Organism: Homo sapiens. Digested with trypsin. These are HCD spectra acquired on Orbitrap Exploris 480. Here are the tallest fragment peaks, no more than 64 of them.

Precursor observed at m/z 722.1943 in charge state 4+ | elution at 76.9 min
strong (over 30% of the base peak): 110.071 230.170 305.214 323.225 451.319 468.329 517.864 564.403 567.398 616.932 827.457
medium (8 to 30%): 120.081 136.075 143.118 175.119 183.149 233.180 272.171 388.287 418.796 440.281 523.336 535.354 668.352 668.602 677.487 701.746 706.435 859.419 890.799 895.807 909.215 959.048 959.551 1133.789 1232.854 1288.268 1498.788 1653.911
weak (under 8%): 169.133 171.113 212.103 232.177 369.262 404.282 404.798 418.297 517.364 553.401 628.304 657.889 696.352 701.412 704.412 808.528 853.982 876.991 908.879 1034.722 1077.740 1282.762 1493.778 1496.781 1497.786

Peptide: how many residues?
Residues: 14.

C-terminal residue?
Lysine, symbol K.

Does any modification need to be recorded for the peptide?
Yes. Modification list: a TMTpro tag on the N-terminus, a TMTpro tag on K1, a TMTpro tag on K13 and a TMTpro tag on K14.

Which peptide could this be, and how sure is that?
[TMTpro]-K[TMTpro]VVVVVPNEEDWK[TMTpro]K[TMTpro], probability 0.99

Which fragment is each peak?
451.319  y1
567.398  b5^2+
517.864  b4^2+
616.932  b6^2+
827.457  y8^2+
468.329  b3^2+
305.214  whole tag
535.354  y3^2+
418.796  b2^2+
1232.854  b6
1133.789  b5
1653.911  y8
876.991  y9^2+
369.262  b1^2+
1034.722  b4

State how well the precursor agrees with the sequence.
The mass error is -1.8 ppm, as the calculated m/z is 722.1956.